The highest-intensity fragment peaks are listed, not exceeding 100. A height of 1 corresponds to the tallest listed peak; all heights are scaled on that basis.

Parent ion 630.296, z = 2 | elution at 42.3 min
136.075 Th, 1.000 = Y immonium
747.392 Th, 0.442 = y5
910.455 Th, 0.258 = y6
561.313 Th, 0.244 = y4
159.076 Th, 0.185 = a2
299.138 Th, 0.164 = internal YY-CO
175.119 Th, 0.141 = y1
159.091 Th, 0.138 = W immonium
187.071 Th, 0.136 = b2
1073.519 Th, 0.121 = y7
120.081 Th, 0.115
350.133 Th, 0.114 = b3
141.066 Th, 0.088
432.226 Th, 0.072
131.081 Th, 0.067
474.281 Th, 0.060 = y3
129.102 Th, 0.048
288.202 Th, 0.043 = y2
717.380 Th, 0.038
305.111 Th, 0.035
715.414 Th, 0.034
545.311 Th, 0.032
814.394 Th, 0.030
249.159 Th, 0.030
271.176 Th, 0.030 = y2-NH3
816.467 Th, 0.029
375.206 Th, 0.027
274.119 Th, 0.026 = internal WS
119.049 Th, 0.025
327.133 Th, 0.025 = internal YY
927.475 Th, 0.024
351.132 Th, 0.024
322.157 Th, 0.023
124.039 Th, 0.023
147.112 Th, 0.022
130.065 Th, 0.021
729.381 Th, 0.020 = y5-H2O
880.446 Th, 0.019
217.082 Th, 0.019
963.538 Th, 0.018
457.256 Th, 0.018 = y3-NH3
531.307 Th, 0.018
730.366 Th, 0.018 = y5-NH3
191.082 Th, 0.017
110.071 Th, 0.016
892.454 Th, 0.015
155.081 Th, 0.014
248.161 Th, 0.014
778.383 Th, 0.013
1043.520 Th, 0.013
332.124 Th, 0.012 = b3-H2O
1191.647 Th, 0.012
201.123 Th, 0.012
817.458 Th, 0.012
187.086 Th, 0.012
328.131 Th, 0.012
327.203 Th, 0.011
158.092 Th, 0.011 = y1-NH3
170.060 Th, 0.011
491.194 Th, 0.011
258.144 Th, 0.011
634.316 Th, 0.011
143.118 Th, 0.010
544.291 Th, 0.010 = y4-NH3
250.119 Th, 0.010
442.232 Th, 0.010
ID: (+42.01)-SGYYWSWIR, near certain, 99%
Formula: C62H78N14O15
Theoretical neutral mass: 1258.5771 Da
Explained intensity: 74%
Bond coverage: 7 of 8
From protein: Immunoglobulin heavy variable 4-34 (IGHV4-34, P06331)
Taxon: Homo sapiens
Residues whose order the peaks leave open: S1-G2

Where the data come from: Source organism: Homo sapiens. Sample details: material: urine; clinical group: healthy; extract: protein fraction (ultrafiltration retentate, digested); fraction: fraction 6; method: LC-MS/MS, Q Exactive. Fragmentation was done with HCD.